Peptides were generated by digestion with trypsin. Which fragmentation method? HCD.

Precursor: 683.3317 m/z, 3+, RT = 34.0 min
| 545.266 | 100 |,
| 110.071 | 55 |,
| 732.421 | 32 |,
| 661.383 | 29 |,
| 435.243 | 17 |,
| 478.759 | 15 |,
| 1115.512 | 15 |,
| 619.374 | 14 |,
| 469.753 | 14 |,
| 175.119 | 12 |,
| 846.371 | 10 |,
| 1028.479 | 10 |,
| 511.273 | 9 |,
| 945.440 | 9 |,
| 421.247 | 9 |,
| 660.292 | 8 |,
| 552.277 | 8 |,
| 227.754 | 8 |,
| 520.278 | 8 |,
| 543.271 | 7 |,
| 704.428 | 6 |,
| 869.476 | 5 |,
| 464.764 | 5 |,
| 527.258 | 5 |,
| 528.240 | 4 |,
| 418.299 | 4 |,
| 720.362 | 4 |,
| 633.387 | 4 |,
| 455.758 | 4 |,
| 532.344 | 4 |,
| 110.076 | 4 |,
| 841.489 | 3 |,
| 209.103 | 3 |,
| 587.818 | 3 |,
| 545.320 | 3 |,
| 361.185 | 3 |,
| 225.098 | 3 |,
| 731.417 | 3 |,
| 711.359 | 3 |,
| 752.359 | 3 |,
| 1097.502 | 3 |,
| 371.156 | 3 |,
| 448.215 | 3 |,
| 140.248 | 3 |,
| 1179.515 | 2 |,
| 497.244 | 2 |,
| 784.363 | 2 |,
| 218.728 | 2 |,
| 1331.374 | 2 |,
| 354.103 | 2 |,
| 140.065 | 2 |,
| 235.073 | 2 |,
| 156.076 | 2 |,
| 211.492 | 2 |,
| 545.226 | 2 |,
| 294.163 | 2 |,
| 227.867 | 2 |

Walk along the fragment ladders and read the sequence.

The neutral mass calculated from the precursor m/z 683.3317 and charge 3+ is 2046.973 Da.

Take water plus a proton (19.018) as the start and read the y series from the C-terminus:
y1 175.119: +156.101 = R
y 361.185: +186.066 = perhaps W, or A + D, or E + G (order unknown)
y 448.215: +87.030 = S
y 545.266: +97.051 = P
y 660.292: +115.026 = D
y 846.371: +186.079 = W
y 945.440: +99.069 = V
y 1179.515: +234.075 = perhaps M(+15.99) + S (order unknown)
From the last y ion to the whole peptide (MH+): 868.47 = a gap, left open

b ions in order from the N-terminus, measured from a proton (1.007):
b1 418.299: +417.292 = L/I with the terminal +304.21
b 532.344: +114.045 = a gap consistent with N, or G + G
b 661.383: +129.039 = E
b 732.421: +71.038 = A
b 869.476: +137.055 = H

From these steps alone: (tmtpro)-L(114.045 Da)EAH(234.075 Da)VWDPS(186.066 Da)R. Leu and Ile weigh the same, so both are written L.

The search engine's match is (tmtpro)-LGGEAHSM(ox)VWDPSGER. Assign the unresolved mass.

GG accounts for the 114.045 gap (calc. 114.043).
SM(ox) accounts for the 234.075 gap (calc. 234.067).
GE accounts for the 186.066 gap (calc. 186.064).
Whole peptide: calculated 2046.975 Da, measured 2046.973.

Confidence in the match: 0.99
Fragment matches:
ion	m/z
Imm-H	110.071
y(1)	175.119
internal-AH	209.103
internal-HS	225.098
internal-SM(ox)	235.073
y(3)	361.185
internal-PSGE	371.156
b(1)	418.299
b(6)++	435.243
y(4)	448.215
b(7)-H2O++	469.753
b(7)++	478.759
y(5)-H2O	527.258
y(5)-NH3	528.240
b(3)	532.344
b(8)-H2O++	543.271
y(5)	545.266
b(8)++	552.277
a(4)	633.387
y(6)	660.292
b(4)	661.383
a(5)	704.428
b(5)	732.421
b(11)++	752.359
a(6)	841.489
y(7)	846.371
b(6)	869.476
y(8)	945.440
y(9)-CH4SO	1028.479
y(10)-CH4SO	1115.512
y(10)	1179.515